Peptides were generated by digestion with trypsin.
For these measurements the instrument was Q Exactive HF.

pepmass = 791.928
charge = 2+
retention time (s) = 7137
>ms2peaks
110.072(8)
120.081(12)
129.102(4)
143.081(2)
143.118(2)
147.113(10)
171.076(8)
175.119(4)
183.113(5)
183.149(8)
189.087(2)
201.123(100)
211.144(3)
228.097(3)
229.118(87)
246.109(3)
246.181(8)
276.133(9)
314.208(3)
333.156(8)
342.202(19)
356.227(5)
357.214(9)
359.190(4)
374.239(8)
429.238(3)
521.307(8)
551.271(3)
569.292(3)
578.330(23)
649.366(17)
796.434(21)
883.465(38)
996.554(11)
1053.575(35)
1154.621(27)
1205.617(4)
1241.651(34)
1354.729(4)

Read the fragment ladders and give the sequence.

The neutral mass calculated from the precursor m/z 791.928 and charge 2+ is 1581.841 Da.

y series, read from the C-terminus, beginning at water plus a proton (19.018):
y1 147.113: +128.095 = K
y2 246.181: +99.068 = V
y3 374.239: +128.058 = Q
y4 521.307: +147.068 = F
y5 578.330: +57.023 = G
y6 649.366: +71.036 = A
y7 796.434: +147.068 = F
y8 883.465: +87.031 = S
y9 996.554: +113.089 = L/I
y10 1053.575: +57.021 = G
y11 1154.621: +101.046 = T
y12 1241.651: +87.030 = S
y13 1354.729: +113.078 = L/I
End of the y ladder to MH+: 228.12 = a mass that would fit D + L/I, or E + V

The b ions, taken from the N-terminus, build up from a proton (1.007):
b2 229.118: +228.111 = a mass that would fit D + L/I, or E + V, or M + P
b3 342.202: +113.084 = L/I
b4 429.238: +87.036 = S

Sequence with mass gaps: {228.111}LSTGLSFAGFQVK. Mass does not tell L from I, so L stands for either.

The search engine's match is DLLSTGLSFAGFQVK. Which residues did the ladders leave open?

228.111 = DL (calculated 228.111)
Calculated mass 1581.840 Da; observed 1581.841 Da.

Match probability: 99%
Assigned peaks: 201.12 = a2, 229.12 = b2, 883.47 = y8, 1053.58 = y10, 1241.65 = y12, 1154.62 = y11, 578.33 = y5, 796.43 = y7, 342.20 = b3, 649.37 = y6, 120.08 = immonium F, 996.55 = y9, 147.11 = y1, 357.21 = y3-NH3, 276.13 = internal FQ, 246.18 = y2, 374.24 = y3, 521.31 = y4, 171.08 = internal ST-H2O, 333.16 = internal GFQ, 356.23 = y3-H2O, 1354.73 = y13, 129.10 = y1-H2O, 359.19 = internal LSTG, 429.24 = b4, 246.11 = internal STG, 228.10 = internal STG-H2O, 314.21 = a3, 569.29 = b6-H2O, 189.09 = internal ST